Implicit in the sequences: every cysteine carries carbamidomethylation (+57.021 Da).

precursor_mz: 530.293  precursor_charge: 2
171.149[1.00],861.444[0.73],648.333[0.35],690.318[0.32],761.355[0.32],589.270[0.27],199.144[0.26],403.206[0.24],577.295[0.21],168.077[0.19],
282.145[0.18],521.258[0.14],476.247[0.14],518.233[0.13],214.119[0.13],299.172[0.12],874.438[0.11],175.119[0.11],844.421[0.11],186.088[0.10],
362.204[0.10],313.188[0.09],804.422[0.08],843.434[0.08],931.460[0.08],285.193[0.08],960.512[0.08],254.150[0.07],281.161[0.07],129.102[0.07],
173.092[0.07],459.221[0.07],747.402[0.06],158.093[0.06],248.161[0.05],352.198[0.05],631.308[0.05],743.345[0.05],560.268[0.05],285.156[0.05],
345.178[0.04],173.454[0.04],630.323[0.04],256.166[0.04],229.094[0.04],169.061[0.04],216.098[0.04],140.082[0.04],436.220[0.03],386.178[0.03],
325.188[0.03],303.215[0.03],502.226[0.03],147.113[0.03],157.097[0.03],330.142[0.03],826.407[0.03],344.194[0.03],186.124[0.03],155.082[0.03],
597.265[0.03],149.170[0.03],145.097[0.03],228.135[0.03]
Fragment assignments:
y1 +K 147.113
y2 +T 248.161
y3 +N 362.204
y4 +N 476.247
y5 +T 577.295
y6 +A 648.333
y7 +V 747.402
y8 +G 804.422
y9 +G 861.444
y10 +V 960.512
b2 +VV 199.144
b3 +G 256.166
b4 +G 313.188
y1-H2O 129.102
y3-H2O 344.194
y3-NH3 345.178
y4-NH3 459.221
y5-NH3 560.268
y6-H2O 630.323
y6-NH3 631.308
y9-H2O 843.434
y9-NH3 844.421
a2 171.149
a4 285.193
internal-AT-CO 145.097
internal-AT-H2O 155.082
internal-VG 157.097
internal-AT 173.092
internal-VGG 214.119
internal-TN 216.098
internal-GVA 228.135
internal-NN 229.094
internal-GGVA 285.156
internal-TNN 330.142
Shortlist:
1. VVGGVATNNTK (high)
Mods: none
Chemical formula: C44H78N14O16
Monoisotopic mass: 1058.5720 Da
Matched intensity: 59%
Source protein: Outer membrane protein, OMP85 family (HMPREF0397_1768, D5REY3)
Position in protein: 575-585
Protein's organism: Fusobacterium nucleatum
Precursor neutral mass: 1058.571 Da
Order not fixed by the main ion series: none
Another precursor seems to contribute: QGLATADNNR/2 at m/z 530.26, with y1 175.119, b2 186.088, b3 299.172, y3 403.206, y4 518.233, y5 589.270, y6 690.318, y7 761.355, y8 874.438, y9 931.460

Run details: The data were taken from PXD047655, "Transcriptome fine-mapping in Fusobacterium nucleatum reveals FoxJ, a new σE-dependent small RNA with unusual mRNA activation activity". Source species: Fusobacterium nucleatum subsp. nucleatum ATCC 23726. Conditions of this sample: strain: ATCC 23726; material: cells; genome: NZ_CP028109.1. Enzymatic digestion was performed using trypsin. Acquisition details: instrument Orbitrap Fusion, fragmentation HCD.